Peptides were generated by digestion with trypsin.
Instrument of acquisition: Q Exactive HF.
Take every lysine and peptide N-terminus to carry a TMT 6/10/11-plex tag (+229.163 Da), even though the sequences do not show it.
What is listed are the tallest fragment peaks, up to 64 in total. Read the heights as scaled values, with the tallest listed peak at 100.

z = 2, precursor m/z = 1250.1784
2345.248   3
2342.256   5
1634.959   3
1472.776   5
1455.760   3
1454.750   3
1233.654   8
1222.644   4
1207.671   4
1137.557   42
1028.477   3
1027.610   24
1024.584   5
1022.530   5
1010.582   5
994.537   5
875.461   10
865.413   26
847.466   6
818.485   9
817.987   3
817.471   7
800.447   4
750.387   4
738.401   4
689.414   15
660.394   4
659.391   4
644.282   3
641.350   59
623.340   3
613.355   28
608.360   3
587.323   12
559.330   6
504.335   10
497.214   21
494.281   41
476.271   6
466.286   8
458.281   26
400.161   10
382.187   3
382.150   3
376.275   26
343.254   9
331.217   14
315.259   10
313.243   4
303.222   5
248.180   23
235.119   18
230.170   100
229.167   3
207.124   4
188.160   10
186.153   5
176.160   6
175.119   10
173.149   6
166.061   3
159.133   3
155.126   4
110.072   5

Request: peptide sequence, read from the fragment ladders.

Neutral precursor mass: 2498.342 Da, from m/z 1250.1784 at charge 2+.

y ladder, read from the C-terminal end, beginning with water plus a proton (19.018):
y1 376.275: +357.257 = K(+229.16)
y2 504.335: +128.060 = Q
y4 689.414: +185.079 = a mass that would fit A + N, or G + Q
y5 817.471: +128.057 = Q
y7 1027.610: +210.139 = a mass that would fit L/I + P
y? 1634.959: +607.349 = a gap of unknown composition
Last y ion to MH+: 864.39 = a gap of unknown composition

b ladder (N-terminus first), start = proton (1.007):
b1 343.254: +342.247 = L/I with the terminal +229.16
b2 458.281: +115.027 = D
b3 587.323: +129.042 = E
b4 750.387: +163.064 = Y
b5 865.413: +115.026 = D
b6 1028.477: +163.064 = Y
b8 1472.776: +444.299 = a mass that would fit K(+229.16) + S

That gives LDEYDY[444.299][210.139]Q[185.079]QK; these steps do not settle the rest. Each L may be isoleucine.

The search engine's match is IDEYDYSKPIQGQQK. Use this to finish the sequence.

- SK[TMT6plex]: calculated 444.290, observed 444.299
- PI: calculated 210.137, observed 210.139
- GQ: calculated 185.080, observed 185.079
Whole peptide: calculated 2498.363 Da, measured 2498.342.

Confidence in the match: 0.99
Peak annotations:
376.275	y1+ +K
504.335	y2+ +Q
689.414	y4+ +GQ
817.471	y5+ +Q
1027.610	y7+ +PI
1634.959	y10+ +YSK
817.987	y10++
343.254	b1+ +I
458.281	b2+ +D
587.323	b3+ +E
750.387	b4+ +Y
865.413	b5+ +D
1028.477	b6+ +Y
1472.776	b8+ +SK
800.447	y5-NH3+
1010.582	y7-NH3+
1454.750	b8-H2O+
315.259	a1+
559.330	a3+
608.360	internal YSK
230.170	intact tag
1455.760	b8-H2O+ iso1